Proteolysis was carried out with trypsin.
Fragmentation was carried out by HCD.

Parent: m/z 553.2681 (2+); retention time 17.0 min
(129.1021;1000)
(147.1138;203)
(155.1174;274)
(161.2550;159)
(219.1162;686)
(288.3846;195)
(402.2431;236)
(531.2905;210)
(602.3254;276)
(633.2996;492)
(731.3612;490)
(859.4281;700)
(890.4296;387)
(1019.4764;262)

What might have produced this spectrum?
M(ox)VQEAELNR
Confidence: 99%
Other candidates: none in contention

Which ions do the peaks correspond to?
y3 +LNR: 402.2431
y4 +E: 531.2905
y5 +A: 602.3254
y6 +E: 731.3612
y7 +Q: 859.4281
a2: 219.1162

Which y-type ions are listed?
y3, y4, y5, y6 and y7.